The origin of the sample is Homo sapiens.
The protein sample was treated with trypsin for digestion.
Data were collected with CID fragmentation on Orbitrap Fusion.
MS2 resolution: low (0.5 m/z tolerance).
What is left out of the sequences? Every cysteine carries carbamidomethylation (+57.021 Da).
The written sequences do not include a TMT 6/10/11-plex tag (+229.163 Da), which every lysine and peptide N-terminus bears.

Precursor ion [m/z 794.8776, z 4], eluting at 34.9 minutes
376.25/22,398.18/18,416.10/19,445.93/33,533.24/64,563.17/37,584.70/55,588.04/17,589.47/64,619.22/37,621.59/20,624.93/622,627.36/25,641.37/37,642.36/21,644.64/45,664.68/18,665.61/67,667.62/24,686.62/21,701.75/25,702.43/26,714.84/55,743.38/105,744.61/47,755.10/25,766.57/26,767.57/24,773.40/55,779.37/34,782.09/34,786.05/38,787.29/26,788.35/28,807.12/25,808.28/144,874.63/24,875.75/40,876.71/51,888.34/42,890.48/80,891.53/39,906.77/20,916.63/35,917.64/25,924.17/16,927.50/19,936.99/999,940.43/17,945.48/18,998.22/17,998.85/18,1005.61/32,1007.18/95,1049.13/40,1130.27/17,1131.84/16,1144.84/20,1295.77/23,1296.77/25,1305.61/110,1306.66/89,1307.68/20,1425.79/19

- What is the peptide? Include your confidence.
  ESSPLFDDGQPWGEETEDGIMHNK
Reliability: very high, 99%
Other candidates: nothing close

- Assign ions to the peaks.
  y1 376.25 | y3 627.36 | y14+++ 624.93 | b3 533.24 | b5 743.38 | b6 890.48 | b7 1005.61 | b10 1305.61 | b6 iso1 891.53 | b10 iso1 1306.66

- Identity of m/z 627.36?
  The peak at m/z 627.36 is y3: the last 3 residues (HNK), charge 1+.

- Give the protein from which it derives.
  Kinetochore protein NDC80 homolog (NDC80, O14777), residues 200 to 223.

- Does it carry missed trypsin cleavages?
  Zero.